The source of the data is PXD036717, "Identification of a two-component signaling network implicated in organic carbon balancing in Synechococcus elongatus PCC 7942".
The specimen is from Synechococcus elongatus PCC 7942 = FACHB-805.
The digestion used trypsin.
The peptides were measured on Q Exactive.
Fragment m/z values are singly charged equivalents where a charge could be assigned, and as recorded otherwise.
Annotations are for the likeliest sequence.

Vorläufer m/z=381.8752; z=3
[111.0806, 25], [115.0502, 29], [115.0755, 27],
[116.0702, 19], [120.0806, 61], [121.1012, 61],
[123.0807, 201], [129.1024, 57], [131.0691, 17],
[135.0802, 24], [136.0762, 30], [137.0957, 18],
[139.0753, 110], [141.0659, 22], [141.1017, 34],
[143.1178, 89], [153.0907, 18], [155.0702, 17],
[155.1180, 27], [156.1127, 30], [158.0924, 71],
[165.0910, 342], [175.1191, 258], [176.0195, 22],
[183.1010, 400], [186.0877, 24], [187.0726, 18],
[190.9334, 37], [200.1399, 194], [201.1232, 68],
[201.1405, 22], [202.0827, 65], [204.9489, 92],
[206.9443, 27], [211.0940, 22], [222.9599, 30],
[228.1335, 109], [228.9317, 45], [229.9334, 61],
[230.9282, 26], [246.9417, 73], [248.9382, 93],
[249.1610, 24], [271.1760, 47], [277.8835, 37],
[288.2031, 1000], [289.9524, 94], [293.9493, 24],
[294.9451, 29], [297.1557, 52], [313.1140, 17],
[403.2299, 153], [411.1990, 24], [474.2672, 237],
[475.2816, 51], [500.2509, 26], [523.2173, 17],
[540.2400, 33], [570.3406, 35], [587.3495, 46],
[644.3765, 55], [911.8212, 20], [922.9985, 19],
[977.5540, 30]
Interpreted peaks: {"y1": 175.1191, "y2": 288.2031, "y3": 403.2299, "y4": 474.2672, "y5": 587.3495, "y6": 644.3765, "b2": 228.1335, "b5": 500.2509, "y1-NH3": 158.0924, "y2-NH3": 271.1760, "b3-H2O": 297.1557, "b4-H2O": 411.1990, "b6-NH3": 540.2400, "a2": 200.1399, "internal NA": 186.0877, "internal AD": 187.0726, "internal LS": 201.1232, "internal SN": 202.0827}
Potential peptides: {"NLSNAGIADIR": 0.99}
Monoisotopic mass: 1142.6044 Da
Share of listed intensity explained: 49%
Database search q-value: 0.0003
Species: Synechococcus elongatus
Neutral mass: 1142.604 Da
Order not fixed by the main ion series: N1-L2, S3-A5